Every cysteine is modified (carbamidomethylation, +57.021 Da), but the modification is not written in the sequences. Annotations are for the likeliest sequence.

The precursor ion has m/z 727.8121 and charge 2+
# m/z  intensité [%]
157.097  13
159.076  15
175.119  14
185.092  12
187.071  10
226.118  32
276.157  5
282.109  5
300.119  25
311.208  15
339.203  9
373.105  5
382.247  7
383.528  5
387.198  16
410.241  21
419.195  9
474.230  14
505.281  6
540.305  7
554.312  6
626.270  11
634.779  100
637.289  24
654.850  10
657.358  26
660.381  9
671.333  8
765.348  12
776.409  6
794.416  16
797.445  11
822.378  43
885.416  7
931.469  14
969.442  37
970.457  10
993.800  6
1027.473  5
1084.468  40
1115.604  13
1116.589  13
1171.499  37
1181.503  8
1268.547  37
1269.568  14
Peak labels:
ion	m/z
y11^2	634.78
y7	822.38
y9	1084.47
y8	969.44
y11	1268.55
y10	1171.50
int. PSD	300.12
y5	637.29
y3	387.20
a2	159.08
y1	175.12
y4	474.23
int. PS-28	157.10
int. PS	185.09
y6	765.35
y11-17^2	626.27
b2	187.07
int. PSD-18	282.11
Shortlist:
1. GEPSDFGQYSPDR: confident
Mods: none
Explained intensity: 61%
Cleavages seen: 10 of 12
Organism: Ramazzottius varieornatus

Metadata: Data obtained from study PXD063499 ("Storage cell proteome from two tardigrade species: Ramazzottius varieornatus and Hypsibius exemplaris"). The study covers Ramazzottius varieornatus and Hypsibius exemplaris. The sample: material: storage cells; treatment: starved 48 h. Digested with trypsin. Peptides were fragmented with HCD and the spectra were recorded on Orbitrap Exploris 480.